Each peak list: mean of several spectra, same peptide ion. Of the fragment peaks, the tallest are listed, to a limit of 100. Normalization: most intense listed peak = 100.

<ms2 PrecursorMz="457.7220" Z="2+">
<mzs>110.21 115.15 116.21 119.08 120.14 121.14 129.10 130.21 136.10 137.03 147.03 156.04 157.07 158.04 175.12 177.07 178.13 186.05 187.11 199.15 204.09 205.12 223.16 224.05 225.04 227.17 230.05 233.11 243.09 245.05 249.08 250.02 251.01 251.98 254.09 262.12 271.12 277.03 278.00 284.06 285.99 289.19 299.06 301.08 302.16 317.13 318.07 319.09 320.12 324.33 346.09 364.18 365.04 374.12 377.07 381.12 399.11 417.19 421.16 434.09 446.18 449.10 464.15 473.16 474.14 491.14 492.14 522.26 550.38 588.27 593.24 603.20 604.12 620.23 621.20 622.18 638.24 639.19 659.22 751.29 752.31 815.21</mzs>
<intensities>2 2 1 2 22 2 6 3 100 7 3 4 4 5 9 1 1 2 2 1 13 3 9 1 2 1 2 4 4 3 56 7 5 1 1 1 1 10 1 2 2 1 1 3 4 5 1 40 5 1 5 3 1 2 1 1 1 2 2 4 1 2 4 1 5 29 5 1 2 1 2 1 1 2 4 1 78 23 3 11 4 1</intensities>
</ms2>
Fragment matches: y6 638.24, a2 249.08, y3 319.09, y5 491.14, y6 M+1 639.19, immonium F 120.14, y7 751.29, b2 277.03, y1 175.12, y1-NH3 158.04, y5-NH3 474.14, y5 M+1 492.14, y7 M+1 752.31, y3-NH3 302.16, y4 434.09, y6-NH3 621.20, y2-NH3 245.05, y3-H2O 301.08, y6-H2O 620.23, y4-NH3 417.19, y6-NH3 M+1 622.18
Interpretation: YLFGDGSR
Reliability: 99%
Modifications: none
Explained intensity: 55%
Order taken from the database: G6-S7

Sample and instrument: The sample was obtained from Zea mays. Acquired with HCD fragmentation. The fragment scans are low resolution (about ±0.5 m/z).